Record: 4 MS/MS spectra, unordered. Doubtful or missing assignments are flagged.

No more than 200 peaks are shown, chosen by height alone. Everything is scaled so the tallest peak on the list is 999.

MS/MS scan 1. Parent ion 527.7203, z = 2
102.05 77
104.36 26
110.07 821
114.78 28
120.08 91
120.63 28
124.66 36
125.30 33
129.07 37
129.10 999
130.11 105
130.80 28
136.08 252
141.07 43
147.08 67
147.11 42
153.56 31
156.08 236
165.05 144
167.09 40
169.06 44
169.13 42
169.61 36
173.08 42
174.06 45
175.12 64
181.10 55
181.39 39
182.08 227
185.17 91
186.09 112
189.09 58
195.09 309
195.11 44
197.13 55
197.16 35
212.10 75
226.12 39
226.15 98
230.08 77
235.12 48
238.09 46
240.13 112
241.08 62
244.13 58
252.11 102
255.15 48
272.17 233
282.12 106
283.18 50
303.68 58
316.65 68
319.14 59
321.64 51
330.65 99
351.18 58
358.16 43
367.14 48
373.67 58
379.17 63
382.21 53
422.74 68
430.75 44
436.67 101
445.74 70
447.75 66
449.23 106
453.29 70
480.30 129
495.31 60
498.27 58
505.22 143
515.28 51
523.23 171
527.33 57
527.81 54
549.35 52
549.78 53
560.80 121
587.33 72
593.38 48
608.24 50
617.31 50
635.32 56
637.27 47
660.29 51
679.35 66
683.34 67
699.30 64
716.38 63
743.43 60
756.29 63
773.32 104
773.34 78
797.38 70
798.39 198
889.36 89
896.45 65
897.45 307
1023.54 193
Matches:
  HGSPGSHNDF (confidence 80%)
Marked peaks: 110.07: immonium H; 120.08: immonium F; 167.09: a2+; 195.09: b2+; 282.12: b3+; 321.64: b7-H2O++; 330.65: b7++; 351.18: a4+; 367.14: HND internal; 379.17: b4+; 436.67: b9-NH3++; 505.22: b6-H2O+; 523.23: b6+; 608.24: PGSHND internal; 660.29: b7+; 756.29: y7-NH3+; 773.32: y7+; 889.36: b9+

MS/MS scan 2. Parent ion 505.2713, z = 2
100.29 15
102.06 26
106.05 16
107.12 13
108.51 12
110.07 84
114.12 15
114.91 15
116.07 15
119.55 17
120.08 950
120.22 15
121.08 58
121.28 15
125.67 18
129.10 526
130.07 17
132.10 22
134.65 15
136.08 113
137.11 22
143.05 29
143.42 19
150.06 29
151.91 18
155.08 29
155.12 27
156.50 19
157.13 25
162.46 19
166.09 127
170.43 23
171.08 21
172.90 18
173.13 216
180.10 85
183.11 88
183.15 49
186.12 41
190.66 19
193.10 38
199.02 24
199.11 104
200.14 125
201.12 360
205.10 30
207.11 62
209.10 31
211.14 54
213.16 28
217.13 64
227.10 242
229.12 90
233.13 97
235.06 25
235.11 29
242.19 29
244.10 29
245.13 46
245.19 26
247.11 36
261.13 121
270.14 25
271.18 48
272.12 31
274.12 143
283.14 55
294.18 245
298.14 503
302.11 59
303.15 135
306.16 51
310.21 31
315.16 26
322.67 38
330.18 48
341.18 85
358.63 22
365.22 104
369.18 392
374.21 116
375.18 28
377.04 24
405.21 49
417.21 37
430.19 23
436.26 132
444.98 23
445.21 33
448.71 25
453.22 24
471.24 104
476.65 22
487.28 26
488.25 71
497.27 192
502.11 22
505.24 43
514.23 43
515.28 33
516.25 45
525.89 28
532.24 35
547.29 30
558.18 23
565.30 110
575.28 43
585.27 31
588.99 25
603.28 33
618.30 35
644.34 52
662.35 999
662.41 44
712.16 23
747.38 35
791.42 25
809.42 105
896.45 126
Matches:
  ISFPEAAKF (confidence 99%)
Modifications: none
Formula: C49H72N10O13
Protein's organism: Caenorhabditis elegans
Marked peaks: 102.06: immonium E; 120.08: immonium F; 121.08: immonium F isotope; 166.09: y1+; 173.13: a2+; 183.11: b2-H2O+; 199.11: PE-CO internal; 200.14: AK internal; 201.12: b2+; 207.11: SF-CO internal; 217.13: FP-CO internal; 227.10: PE internal; 235.11: SF internal; 245.13: FP internal; 271.18: AAK internal; 272.12: EAA internal; 294.18: y2+; 298.14: PEA internal; 322.67: y6-H2O++; 330.18: b3-H2O+; 365.22: y3+; 369.18: PEAA internal; 405.21: y7++; 436.26: y4+; 445.21: FPEA internal; 497.27: PEAAK internal; 547.29: y5-H2O+; 565.30: y5+; 644.34: y6-H2O+; 662.35: y6+; 791.42: y7-H2O+; 809.42: y7+; 896.45: y8+

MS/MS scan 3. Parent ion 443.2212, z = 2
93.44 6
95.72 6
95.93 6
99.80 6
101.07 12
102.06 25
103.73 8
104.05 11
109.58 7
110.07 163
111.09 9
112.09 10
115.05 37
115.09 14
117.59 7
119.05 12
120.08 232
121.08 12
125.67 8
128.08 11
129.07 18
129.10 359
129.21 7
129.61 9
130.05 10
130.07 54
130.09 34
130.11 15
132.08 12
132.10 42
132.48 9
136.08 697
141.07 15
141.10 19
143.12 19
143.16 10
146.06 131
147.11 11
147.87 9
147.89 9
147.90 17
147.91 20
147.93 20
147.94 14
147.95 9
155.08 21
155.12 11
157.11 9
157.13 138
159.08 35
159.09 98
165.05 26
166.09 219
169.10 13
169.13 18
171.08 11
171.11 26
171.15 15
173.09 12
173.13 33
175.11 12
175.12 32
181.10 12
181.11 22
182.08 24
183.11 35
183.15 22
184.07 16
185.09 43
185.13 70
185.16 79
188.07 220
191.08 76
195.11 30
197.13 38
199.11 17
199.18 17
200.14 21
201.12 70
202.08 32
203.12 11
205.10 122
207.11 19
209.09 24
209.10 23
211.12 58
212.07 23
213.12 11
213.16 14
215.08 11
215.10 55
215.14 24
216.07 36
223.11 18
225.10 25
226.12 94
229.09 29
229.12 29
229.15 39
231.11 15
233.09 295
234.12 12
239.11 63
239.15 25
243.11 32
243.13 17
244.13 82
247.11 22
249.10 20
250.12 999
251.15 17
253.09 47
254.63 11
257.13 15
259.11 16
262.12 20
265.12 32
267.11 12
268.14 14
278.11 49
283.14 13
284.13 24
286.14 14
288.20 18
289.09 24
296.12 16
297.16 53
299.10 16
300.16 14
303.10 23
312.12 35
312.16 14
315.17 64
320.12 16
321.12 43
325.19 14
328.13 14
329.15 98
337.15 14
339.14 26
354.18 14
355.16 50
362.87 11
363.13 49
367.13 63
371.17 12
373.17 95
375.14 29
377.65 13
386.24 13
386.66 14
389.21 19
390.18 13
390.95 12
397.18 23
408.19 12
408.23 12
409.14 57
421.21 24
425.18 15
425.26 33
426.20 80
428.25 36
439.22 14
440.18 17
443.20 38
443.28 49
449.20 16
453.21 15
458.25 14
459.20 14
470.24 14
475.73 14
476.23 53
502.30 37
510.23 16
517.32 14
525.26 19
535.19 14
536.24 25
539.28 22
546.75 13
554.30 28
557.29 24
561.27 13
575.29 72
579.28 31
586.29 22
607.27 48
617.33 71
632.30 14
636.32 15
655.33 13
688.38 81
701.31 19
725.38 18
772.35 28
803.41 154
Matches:
  AIDKEYF (confidence 60%)
Marked peaks: 102.06: immonium E; 120.08: immonium F; 121.08: immonium F isotope; 136.08: immonium Y; 157.13: a2+; 166.09: y1+; 185.13: b2+; 300.16: b3+; 329.15: y2+; 355.16: DKE-H2O internal; 373.17: DKE internal; 421.21: KEY internal; 428.25: b4+; 440.18: y3-H2O+; 536.24: DKEY internal; 539.28: b5-H2O+; 557.29: b5+; 586.29: y4+; 701.31: y5+

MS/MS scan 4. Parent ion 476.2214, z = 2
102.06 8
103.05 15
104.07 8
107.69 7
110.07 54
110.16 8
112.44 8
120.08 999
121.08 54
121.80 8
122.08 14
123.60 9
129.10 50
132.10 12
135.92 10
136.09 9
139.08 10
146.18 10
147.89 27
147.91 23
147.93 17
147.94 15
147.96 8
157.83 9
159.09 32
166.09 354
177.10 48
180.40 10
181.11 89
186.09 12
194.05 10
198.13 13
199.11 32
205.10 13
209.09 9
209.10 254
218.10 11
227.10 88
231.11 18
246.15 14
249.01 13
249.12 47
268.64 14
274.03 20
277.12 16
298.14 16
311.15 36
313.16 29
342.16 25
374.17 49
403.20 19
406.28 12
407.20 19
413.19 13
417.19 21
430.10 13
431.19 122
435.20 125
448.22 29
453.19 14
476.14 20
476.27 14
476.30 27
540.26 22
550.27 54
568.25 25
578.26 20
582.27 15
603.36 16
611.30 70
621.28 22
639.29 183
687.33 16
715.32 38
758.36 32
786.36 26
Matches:
  HAPEFGFF (confidence 85%)
Modifications: none
Formula: C48H58N10O11
Protein's organism: Caenorhabditis elegans
Marked peaks: 102.06: immonium E; 110.07: immonium H; 120.08: immonium F; 121.08: immonium F isotope; 166.09: y1+; 177.10: FG-CO internal; 181.11: a2+; 199.11: PE-CO internal; 205.10: FG internal; 209.09: PE-H2O internal; 209.10: b2+; 218.10: b4++; 227.10: PE internal; 249.12: EF-CO internal; 277.12: EF internal; 298.14: APE internal; 313.16: y2+; 374.17: PEF internal; 407.20: a4+; 417.19: b4-H2O+; 431.19: PEFG internal; 435.20: b4+; 578.26: PEFGF internal; 582.27: b5+; 611.30: a6+; 621.28: b6-H2O+; 639.29: b6+; 758.36: a7+; 786.36: b7+

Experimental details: Organism: Caenorhabditis elegans. The study asks whether the disordered C-terminal domain of the synaptonemal complex protein SYP-4 carries phosphorylation sites that regulate meiotic crossovers in C. elegans. HA-tagged SYP-4 was immunoprecipitated from meiotic nuclei of synchronised young adults (three biological replicates; two trypsin-digested, one chymotrypsin-digested) and analysed for phosphosites. There are no treatment or genotype comparisons. Digestion enzyme: chymotrypsin.